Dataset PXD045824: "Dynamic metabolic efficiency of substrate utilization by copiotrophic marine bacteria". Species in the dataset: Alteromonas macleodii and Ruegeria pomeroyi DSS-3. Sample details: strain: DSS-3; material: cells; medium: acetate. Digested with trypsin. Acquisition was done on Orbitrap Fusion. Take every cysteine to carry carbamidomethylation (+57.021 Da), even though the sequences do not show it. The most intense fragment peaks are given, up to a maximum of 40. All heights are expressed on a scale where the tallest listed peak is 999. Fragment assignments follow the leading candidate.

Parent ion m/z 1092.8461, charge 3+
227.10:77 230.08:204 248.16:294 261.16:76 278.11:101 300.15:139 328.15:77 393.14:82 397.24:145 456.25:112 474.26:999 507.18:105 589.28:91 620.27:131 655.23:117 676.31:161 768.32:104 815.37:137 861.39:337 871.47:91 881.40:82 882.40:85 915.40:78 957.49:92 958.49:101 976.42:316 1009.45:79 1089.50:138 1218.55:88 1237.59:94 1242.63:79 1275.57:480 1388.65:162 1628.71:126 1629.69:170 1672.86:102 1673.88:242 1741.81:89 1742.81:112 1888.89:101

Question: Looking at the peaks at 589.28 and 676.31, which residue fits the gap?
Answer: Difference 87.03, in line with serine (S) (residue mass 87.03).

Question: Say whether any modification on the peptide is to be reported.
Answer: No, none.

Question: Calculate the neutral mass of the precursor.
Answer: 3275.516 Da [(m/z − 1.00728) × 3].

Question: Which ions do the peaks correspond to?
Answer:
| m/z | ion |
|---|---|
| 248.16 | y2 |
| 474.26 | y4 |
| 589.28 | y5 |
| 676.31 | y6 |
| 976.42 | y9 |
| 1089.50 | y10 |
| 1218.55 | y11 |
| 1275.57 | y12 |
| 1388.65 | y13 |
| 230.08 | b2 |
| 393.14 | b3 |
| 507.18 | b4 |
| 620.27 | b5 |
| 1628.71 | b14 |
| 1741.81 | b15 |
| 1888.89 | b16 |
| 456.25 | y4-H2O |
| 227.10 | PE internal |
| 261.16 | LF internal |
| 278.11 | NY internal |
| 300.15 | LGE internal |
| 328.15 | PET internal |
| 1742.81 | b15 M+1 |

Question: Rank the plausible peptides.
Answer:
#1 DNYNIQLIHADESDLFLGELDGQSDPETK (high, 99%)

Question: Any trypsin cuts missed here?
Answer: Zero.

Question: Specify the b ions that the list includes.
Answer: b2, b3, b4, b5, b14, b15 and b16.

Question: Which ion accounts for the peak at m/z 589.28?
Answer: The peak at m/z 589.28 is assigned to y5, which represents the last 5 residues (DPETK), charge 1+.

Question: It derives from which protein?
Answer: GMP synthase [glutamine-hydrolyzing] (guaA, Q5LRL6, Ruegeria pomeroyi), residues 273 to 301.